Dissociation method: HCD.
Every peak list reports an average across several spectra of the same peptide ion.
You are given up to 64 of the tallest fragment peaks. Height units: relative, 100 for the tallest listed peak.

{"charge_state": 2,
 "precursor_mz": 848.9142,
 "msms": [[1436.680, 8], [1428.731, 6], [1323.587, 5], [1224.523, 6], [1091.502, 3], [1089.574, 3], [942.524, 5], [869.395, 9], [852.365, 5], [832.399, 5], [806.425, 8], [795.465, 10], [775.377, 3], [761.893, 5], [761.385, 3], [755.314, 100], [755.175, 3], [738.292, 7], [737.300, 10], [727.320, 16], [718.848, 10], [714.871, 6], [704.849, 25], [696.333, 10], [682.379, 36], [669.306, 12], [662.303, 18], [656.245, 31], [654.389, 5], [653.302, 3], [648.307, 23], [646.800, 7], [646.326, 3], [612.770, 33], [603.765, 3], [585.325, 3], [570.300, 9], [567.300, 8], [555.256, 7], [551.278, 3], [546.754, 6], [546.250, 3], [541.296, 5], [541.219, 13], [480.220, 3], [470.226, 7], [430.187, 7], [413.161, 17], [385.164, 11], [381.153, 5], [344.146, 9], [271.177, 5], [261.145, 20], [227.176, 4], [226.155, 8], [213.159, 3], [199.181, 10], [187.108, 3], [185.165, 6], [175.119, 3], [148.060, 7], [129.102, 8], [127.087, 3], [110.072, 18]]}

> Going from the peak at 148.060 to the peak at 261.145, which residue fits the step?
The residue matching the gap of 113.085 is leucine or isoleucine (L/I), residue mass 113.084.

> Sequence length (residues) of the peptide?
The peptide has 15 residues.

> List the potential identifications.
SGMHQDVPKEDVIIE - 99%

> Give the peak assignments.
mz,ion
148.060,y1
261.145,y2
942.524,y8
413.161,b4
541.219,b5
656.245,b6
755.314,b7
852.365,b8
555.256,b10++
1224.523,b11
612.770,b11++
1323.587,b12
662.303,b12++
1436.680,b13
718.848,b13++
737.300,b7-H2O
738.292,b7-NH3
1091.502,b10-H2O
546.250,b10-H2O++
603.765,b11-H2O++
653.302,b12-H2O++
385.164,a4
727.320,a7
185.165,internal-VI-CO
199.181,internal-II-CO
213.159,internal-VI
226.155,internal-PK
227.176,internal-II
344.146,internal-EDV
381.153,internal-HQD
470.226,internal-PKED
480.220,internal-HQDV
682.379,internal-PKEDVI
110.072,H immonium

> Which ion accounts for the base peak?
Peak m/z 755.314 -> b7: the first 7 residues (SGMHQDV), charge 1+.

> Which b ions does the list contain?
b4, b5, b6, b7, b8, b10, b11, b12 and b13.

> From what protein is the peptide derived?
Peptidyl-prolyl cis-trans isomerase B (ppiB, P23869), residues 144 to 158.